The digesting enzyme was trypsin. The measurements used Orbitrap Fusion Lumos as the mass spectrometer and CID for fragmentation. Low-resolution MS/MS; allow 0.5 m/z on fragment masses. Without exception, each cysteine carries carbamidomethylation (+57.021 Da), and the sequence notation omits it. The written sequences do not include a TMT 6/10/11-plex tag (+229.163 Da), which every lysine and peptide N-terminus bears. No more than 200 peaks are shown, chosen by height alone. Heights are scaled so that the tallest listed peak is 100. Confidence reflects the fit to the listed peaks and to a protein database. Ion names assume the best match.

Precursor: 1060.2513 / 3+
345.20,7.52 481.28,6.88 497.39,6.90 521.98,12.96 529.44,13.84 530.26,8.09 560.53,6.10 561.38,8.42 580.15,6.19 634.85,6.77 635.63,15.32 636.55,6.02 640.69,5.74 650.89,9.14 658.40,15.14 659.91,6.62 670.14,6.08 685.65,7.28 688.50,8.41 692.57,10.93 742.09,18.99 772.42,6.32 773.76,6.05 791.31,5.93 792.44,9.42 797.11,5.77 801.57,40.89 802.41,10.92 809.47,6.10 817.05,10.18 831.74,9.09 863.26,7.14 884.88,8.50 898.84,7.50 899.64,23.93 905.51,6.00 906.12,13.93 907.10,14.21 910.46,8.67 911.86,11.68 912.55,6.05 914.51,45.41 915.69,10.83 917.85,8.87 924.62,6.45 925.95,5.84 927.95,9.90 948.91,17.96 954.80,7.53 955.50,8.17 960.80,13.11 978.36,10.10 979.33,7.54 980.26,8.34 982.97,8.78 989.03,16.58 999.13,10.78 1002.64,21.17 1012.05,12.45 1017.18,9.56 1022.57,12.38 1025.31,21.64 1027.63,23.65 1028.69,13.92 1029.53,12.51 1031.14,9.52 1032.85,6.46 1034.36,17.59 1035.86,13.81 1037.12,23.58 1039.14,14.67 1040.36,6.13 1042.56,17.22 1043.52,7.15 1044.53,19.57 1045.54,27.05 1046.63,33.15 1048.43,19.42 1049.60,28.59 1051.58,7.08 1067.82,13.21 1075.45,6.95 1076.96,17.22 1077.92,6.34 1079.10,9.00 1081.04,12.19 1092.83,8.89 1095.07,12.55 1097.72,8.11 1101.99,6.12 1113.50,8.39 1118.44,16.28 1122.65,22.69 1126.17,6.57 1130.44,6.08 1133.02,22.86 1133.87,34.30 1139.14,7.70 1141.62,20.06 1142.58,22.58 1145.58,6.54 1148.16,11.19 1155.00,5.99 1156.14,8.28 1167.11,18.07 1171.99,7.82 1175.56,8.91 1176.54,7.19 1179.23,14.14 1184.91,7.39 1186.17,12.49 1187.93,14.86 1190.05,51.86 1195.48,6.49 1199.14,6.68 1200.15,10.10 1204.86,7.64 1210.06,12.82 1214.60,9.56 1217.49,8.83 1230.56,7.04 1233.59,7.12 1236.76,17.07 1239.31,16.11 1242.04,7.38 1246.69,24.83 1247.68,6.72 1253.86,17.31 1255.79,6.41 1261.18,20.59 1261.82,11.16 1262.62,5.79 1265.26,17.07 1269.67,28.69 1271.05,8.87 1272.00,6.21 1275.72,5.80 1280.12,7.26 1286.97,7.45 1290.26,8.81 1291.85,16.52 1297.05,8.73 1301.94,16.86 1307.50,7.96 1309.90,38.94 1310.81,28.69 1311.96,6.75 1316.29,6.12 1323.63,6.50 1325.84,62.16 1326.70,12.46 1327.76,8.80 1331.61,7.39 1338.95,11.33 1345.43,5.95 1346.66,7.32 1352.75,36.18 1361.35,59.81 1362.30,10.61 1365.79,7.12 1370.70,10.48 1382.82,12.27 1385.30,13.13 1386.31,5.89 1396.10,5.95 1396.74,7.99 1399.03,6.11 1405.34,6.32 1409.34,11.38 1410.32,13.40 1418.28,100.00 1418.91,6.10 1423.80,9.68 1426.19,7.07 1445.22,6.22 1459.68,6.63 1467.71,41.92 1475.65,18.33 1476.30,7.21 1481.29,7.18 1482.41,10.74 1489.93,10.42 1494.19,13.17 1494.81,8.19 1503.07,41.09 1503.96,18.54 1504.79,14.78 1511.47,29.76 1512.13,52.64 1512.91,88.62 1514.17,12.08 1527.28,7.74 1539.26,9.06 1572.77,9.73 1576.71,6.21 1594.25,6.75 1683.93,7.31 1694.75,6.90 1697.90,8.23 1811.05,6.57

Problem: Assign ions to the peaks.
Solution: y9^2 (521.98) | y5 (529.44) | y6 (658.40) | b4 (688.50) | y13^2 (742.09) | b5 (801.57) | b5 iso1 (802.41) | b6 (914.51) | b6 iso1 (915.69) | y16^2 (955.50) | b7 (1027.63) | b7 iso1 (1028.69) | y9 (1042.56) | y9 iso1 (1043.52) | b8 (1141.62) | y20^2 (1190.05) | b19^2 (1261.18) | b9 (1269.67) | y22^2 (1309.90) | b20^2 (1325.84) | b10-NH3 (1365.79) | b10 (1382.82) | b23^2 (1467.71) | b24^2 (1503.07)

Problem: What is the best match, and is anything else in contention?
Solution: DNTQLLINQLWQLPTERVEEAIVAR - 0.99

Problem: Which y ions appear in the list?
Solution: y5, y6, y9, y13, y16, y20 and y22.

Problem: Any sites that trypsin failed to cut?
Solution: The count is 1, after R17.

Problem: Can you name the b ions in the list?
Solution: b4, b5, b6, b7, b8, b9, b10, b19, b20, b23 and b24.